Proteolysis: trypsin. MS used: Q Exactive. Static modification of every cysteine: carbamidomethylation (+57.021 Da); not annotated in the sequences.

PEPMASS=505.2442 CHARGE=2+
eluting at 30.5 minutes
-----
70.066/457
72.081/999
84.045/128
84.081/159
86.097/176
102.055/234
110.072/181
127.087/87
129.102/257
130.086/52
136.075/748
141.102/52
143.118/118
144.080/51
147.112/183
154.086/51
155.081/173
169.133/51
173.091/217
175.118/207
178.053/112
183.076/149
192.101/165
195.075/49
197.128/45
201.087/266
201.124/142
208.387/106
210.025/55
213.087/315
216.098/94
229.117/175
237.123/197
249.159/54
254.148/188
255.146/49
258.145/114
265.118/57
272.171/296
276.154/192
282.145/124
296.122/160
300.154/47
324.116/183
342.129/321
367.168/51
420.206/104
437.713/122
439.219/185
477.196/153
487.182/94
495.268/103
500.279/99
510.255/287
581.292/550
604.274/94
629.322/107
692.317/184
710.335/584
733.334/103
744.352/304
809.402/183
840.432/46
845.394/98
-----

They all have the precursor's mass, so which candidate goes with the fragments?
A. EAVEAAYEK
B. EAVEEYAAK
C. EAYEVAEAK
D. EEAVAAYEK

Answer: A
Looking at matched b and y ions, we get 9 for A, 6 for B, 3 for C and 5 for D.

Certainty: very strong
Marked peaks: imm. V at 72.081 | imm. Y at 136.075 | y_6 at 710.335 | y_5 at 581.292 | y_4 at 510.255 | b_2 at 201.087 | y_1-H2O at 129.102 | a_1 at 102.055 | a_2 at 173.091 | y_2 at 276.154 | y_3 at 439.219 | y_6-H2O at 692.317 | y_7 at 809.402 | y_1 at 147.112 | int. VE at 229.117 | imm. K-NH3 at 84.081 | b_2-H2O at 183.076 | int. VE-CO at 201.124 | imm. E-H2O at 84.045 | b_3-H2O at 282.145 | y_2-H2O at 258.145 | y_1-NH3 at 130.086 | b_3 at 300.154
Probable second peptide in the scan: YTDEVEPR/2 at m/z 504.73, with y_1 at 175.118 | b_2 at 265.118 | y_2 at 272.171 | y_4 at 500.279 | y_5 at 629.322 | y_6 at 744.352 | y_7 at 845.394